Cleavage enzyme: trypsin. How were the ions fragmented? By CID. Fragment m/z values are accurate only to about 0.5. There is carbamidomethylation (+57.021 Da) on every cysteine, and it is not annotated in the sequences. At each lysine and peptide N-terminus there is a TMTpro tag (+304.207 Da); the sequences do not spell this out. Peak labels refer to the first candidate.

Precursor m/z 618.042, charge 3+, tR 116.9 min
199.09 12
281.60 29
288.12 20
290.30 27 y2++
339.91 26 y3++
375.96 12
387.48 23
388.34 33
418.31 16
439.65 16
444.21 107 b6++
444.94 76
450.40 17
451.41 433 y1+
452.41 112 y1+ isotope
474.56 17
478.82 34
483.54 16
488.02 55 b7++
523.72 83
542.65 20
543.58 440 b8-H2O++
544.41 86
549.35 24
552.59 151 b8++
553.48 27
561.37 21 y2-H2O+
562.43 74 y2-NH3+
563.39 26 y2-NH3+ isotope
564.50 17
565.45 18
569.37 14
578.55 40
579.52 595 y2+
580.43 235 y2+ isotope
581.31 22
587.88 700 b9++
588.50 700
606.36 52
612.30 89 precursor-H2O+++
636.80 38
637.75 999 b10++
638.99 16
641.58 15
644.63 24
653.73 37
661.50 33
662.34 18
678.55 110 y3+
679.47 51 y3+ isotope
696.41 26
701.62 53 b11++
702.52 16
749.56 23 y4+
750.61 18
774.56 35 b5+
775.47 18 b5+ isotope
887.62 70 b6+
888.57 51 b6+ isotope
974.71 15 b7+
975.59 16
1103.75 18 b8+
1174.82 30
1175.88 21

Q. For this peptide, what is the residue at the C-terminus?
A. Lysine, K.

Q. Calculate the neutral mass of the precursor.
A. The neutral mass is 1851.104 Da, from (m/z − 1.00728) × 3.

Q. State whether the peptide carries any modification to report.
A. No, none to report.

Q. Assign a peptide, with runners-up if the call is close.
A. LGADLLSEAVQK, 0.99